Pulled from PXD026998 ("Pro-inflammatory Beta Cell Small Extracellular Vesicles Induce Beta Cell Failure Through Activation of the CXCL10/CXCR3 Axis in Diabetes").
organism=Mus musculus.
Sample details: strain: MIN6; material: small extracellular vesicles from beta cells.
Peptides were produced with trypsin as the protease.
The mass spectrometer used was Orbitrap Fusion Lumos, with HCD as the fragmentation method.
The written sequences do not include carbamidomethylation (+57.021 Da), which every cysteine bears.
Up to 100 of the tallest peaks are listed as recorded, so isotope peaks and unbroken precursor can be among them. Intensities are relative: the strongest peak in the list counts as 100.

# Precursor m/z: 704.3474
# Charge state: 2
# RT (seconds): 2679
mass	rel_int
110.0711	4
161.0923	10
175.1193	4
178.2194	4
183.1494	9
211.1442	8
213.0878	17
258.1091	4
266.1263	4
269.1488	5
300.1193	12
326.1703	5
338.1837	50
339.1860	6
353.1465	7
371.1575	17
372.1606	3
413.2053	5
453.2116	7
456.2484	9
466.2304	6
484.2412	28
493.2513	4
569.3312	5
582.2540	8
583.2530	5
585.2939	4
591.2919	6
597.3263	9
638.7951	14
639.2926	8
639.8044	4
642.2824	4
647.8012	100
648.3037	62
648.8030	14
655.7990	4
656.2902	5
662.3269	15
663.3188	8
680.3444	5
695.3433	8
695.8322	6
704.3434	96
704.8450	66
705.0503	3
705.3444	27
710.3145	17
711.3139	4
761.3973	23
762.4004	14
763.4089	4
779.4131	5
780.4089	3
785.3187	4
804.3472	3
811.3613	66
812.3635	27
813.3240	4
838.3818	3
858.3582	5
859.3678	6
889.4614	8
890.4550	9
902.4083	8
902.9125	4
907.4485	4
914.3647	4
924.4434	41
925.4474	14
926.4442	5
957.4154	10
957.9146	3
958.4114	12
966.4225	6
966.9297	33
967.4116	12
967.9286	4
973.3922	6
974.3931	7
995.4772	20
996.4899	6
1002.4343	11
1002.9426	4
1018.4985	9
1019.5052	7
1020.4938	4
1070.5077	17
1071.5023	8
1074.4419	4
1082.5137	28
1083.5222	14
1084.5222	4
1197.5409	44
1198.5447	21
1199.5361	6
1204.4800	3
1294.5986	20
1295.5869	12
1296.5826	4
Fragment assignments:
m/z 175.1193: y1
m/z 183.1494: a2
m/z 211.1442: b2
m/z 213.0878: internal PD
m/z 258.1091: internal QE
m/z 300.1193: internal PDS
m/z 326.1703: b3
m/z 338.1837: y2
m/z 339.1860: y2 iso1
m/z 371.1575: internal PDSA
m/z 372.1606: internal PDSA iso1
m/z 413.2053: b4
m/z 453.2116: y3
m/z 456.2484: a5
m/z 466.2304: b5-H2O
m/z 484.2412: b5
m/z 569.3312: a6
m/z 582.2540: y4
m/z 583.2530: y4 iso1
m/z 585.2939: internal PDSAIT
m/z 597.3263: b6
m/z 638.7951: y11-H2O++
m/z 639.2926: y11-H2O++ iso1
m/z 647.8012: y11++
m/z 648.3037: y11++ iso1
m/z 648.8030: y11++ iso2
m/z 695.3433: p-H2O++
m/z 695.8322: p-NH3++
m/z 704.3434: p++
m/z 704.8450: p++ iso1
m/z 705.3444: p++ iso2
m/z 710.3145: y5
m/z 711.3139: y5 iso1
m/z 811.3613: y6
m/z 812.3635: y6 iso1
m/z 924.4434: y7
m/z 925.4474: y7 iso1
m/z 926.4442: y7 iso2
m/z 995.4772: y8
m/z 1070.5077: b10
m/z 1071.5023: b10 iso1
m/z 1082.5137: y9
m/z 1083.5222: y9 iso1
m/z 1084.5222: y9 iso2
m/z 1197.5409: y10
m/z 1198.5447: y10 iso1
m/z 1294.5986: y11
Suggested sequence: IPDSAITQEDYR
Match confidence: 90%
Competing matches: nothing close
Precursor mass error: +8.9 ppm; Explained intensity: 73%; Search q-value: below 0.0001; From protein: Extracellular tyrosine-protein kinase PKDCC (Pkdcc, Q5RJI4)